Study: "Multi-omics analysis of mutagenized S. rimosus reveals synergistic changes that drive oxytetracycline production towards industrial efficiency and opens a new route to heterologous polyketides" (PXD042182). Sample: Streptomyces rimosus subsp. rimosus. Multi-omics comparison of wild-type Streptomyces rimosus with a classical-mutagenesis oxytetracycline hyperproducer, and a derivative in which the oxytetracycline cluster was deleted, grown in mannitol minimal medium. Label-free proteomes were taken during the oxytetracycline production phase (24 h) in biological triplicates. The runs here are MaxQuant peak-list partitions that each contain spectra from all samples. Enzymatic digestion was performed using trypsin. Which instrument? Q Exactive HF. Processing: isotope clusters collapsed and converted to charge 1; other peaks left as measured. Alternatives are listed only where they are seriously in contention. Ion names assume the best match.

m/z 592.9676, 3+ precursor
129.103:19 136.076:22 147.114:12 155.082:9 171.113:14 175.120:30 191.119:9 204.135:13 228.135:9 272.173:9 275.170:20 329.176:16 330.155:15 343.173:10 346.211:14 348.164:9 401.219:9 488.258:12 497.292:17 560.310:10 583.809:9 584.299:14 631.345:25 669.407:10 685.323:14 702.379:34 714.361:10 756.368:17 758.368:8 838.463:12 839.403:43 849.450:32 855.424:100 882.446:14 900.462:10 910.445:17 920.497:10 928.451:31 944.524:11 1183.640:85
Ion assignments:
- 147.114: y1
- 204.135: y2
- 275.170: y3
- 346.211: y4
- 560.310: y6
- 631.345: y7
- 702.379: y8
- 849.450: y9
- 920.497: y10
- 343.173: b3
- 685.323: b7
- 756.368: b8
- 928.451: b10
- 129.103: y1-18
- 839.403: b9-18
- 910.445: b10-18
- 900.462: a10
- 155.082: internal PG
- 171.113: internal VA
Peptide: RGEPGSTATAFAADVAAGK, 0.99
Elemental formula: C75H121N23O27 | Precursor error: +0.4 ppm | Bond coverage: 12 of 18 | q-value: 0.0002 | Source protein: phospholipase C (plcN2, A0ABY3YY99) | Protein positions: 323-341 | Organism: Streptomyces rimosus | Stretches of unproven order: R1-E3, P4-T7, D14-V15